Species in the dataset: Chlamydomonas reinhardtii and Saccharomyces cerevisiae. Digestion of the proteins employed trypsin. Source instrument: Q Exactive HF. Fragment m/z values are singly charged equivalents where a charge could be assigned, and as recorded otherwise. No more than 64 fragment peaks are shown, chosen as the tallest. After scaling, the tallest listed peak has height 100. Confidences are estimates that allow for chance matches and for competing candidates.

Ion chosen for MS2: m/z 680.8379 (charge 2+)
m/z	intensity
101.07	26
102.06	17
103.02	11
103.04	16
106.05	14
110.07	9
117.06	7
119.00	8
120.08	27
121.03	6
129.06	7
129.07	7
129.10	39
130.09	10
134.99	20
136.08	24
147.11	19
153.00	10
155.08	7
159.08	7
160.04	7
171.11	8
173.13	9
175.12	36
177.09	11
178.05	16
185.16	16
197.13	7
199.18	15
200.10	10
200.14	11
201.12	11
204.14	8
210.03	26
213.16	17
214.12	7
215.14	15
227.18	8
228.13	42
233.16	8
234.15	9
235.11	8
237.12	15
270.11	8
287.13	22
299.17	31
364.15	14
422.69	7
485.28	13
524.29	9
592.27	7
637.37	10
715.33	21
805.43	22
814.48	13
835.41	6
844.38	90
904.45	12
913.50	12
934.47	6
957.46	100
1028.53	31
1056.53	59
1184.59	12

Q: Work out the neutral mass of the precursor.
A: Using (m/z − 1.00728) × 2, the mass is 1359.661 Da.

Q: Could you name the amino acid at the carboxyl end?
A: Serine (S)

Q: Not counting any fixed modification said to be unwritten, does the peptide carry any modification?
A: No modification to report.

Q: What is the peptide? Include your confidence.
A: {"RTDNLDELVQAS": "high, 99%"}

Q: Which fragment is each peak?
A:
- Q immonium, 101.07
- E immonium, 102.06
- y1+, 106.05
- y2-H2O+, 159.08
- y2+, 177.09
- y3-H2O+, 287.13
- VQA internal, 299.17
- b7++, 422.69
- b6+, 715.33
- b7+, 844.38
- b8+, 957.46
- a9+, 1028.53
- b9+, 1056.53
- b10+, 1184.59